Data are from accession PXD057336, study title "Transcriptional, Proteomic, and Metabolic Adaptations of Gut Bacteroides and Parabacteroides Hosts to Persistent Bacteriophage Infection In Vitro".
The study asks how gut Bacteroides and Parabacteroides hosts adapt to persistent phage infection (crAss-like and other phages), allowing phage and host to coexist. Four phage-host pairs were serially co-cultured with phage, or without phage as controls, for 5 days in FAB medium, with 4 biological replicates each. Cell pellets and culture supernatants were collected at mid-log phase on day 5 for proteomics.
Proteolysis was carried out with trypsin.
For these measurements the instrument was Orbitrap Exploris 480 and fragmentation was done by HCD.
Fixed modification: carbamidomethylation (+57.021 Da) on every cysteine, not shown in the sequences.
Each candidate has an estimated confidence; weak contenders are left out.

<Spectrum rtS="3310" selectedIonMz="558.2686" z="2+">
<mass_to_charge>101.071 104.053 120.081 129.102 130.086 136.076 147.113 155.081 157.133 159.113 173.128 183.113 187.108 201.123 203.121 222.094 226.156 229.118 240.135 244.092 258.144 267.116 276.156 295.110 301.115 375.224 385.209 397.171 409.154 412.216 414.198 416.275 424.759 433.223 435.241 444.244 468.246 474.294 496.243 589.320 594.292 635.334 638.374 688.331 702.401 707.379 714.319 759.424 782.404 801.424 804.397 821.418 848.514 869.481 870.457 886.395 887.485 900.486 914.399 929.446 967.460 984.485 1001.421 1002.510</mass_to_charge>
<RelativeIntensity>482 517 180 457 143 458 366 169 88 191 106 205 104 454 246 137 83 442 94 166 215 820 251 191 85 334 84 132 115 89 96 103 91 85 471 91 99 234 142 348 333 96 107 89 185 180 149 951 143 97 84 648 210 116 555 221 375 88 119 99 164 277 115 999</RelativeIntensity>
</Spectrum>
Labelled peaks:
| m/z | ion |
|---|---|
| 147.113 | y1+ +K |
| 594.292 | y5+ |
| 707.379 | y6+ +I |
| 821.418 | y7+ +N |
| 984.485 | y8+ +Y |
| 295.110 | b2+ +MY |
| 409.154 | b3+ +N |
| 129.102 | y1-H2O+ |
| 130.086 | y1-NH3+ |
| 804.397 | y7-NH3+ |
| 967.460 | y8-NH3+ |
| 267.116 | a2+ |
| 104.053 | immonium M |
| 136.076 | immonium Y |
Best candidate: MYNISCSLK [90%]
Modified residues: only the fixed ones
Precursor mass error: +6.8 ppm
Matched intensity: 31%
Cleavages seen: 5 of 8
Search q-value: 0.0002
Taxon: Bacteroides intestinalis
Further peaks fit a co-eluting peptide: IDQGIDVVEK (2+, m/z 558.30): b2+ 229.118, y2+ 276.156, y3+ 375.224, b4+ 414.198, y4+ 474.294, y5+ 589.320, y6+ 702.401, y7+ 759.424, y8+ 887.485, y9+ 1002.510